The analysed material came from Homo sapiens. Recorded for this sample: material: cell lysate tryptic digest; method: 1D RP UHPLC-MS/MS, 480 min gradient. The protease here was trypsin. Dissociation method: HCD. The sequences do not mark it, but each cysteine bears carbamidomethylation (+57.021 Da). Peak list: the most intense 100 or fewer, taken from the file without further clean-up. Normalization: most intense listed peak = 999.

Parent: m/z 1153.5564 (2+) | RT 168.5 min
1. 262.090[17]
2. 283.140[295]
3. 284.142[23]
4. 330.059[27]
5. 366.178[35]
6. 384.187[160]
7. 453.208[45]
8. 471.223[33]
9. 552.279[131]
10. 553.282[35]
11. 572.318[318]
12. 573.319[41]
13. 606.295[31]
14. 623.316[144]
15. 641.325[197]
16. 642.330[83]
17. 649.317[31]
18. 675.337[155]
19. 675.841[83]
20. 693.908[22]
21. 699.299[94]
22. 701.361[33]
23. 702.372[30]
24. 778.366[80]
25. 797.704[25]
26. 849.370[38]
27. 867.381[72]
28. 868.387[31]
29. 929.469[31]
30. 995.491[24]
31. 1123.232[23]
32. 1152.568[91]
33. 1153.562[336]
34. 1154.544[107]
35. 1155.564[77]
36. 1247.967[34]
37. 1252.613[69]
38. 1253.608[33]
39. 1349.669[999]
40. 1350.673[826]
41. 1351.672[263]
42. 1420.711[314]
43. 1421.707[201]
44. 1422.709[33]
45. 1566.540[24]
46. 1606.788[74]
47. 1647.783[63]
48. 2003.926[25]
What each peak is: int PGQ (283.14), int PGQ 13C (284.14), int PGQT (384.19), int PGQTS (471.22), y6 (572.32), y6 13C (573.32), int PPPEEV (649.32), y13(2+) (675.34), y13(2+) 13C (675.84), y7 (701.36), y9 (929.47), y20(2+) (995.49), y11 (1155.56), y12 (1252.61), y12 13C (1253.61), y13 (1349.67), y13 13C (1350.67), y13 13C2 (1351.67), y14 (1420.71), y14 13C (1421.71), y14 13C2 (1422.71), y16 (1606.79)
Rank 1: (carb)-SGEPGQTSVAPPPEEVEPGSGVR
Estimated confidence: strong
Calculated monoisotopic mass: 2305.0822 Da | Cleavages seen: 9 of 22 | Source protein: Migration and invasion enhancer 1 (MIEN1, Q9BRT3) | Protein's organism: Homo sapiens | Residues the ladder does not order: S1-E3, P4-T7, S8-V9, P13-E14, E15-V16, P18-R23